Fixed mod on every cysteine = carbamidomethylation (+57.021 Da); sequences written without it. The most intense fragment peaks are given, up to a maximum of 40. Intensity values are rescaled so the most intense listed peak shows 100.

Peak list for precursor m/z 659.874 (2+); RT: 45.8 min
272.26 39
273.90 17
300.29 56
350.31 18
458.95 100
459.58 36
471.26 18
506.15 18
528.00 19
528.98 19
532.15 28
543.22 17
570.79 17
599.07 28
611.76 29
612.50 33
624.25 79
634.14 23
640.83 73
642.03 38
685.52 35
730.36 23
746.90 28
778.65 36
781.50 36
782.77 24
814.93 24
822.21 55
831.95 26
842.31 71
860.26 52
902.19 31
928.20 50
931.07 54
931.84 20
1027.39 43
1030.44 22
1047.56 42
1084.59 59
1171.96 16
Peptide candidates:
1) FSGVDQLIAQLK	firm, 99%
Calculated mass: 1317.7293 Da; Explained intensity: 32%; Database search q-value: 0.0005; Residues the ladder does not order: F1-S2, A9-K12
Annotated peaks:
272.26 39 unassigned
273.90 17 b3-H2O
300.29 56 unassigned
350.31 18 unassigned
458.95 100 y4
459.58 36 unassigned
471.26 18 unassigned
506.15 18 b5
528.00 19 unassigned
528.98 19 unassigned
532.15 28 unassigned
543.22 17 unassigned
570.79 17 unassigned
599.07 28 unassigned
611.76 29 unassigned
612.50 33 unassigned
624.25 79 unassigned
634.14 23 b6
640.83 73 unassigned
642.03 38 unassigned
685.52 35 y6
730.36 23 unassigned
746.90 28 unassigned
778.65 36 unassigned
781.50 36 unassigned
782.77 24 unassigned
814.93 24 unassigned
822.21 55 unassigned
831.95 26 unassigned
842.31 71 b8-H2O
860.26 52 b8
902.19 31 unassigned
928.20 50 y8
931.07 54 unassigned
931.84 20 unassigned
1027.39 43 y9
1030.44 22 unassigned
1047.56 42 unassigned
1084.59 59 y10
1171.96 16 unassigned

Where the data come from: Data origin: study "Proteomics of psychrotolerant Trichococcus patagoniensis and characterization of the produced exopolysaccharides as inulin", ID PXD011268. Sample organism: Trichococcus patagoniensis. Digestion was done with trypsin. MS2 spectra: CID, acquired on LTQ Orbitrap. Fragment masses are of low resolution, good to about 0.5 m/z.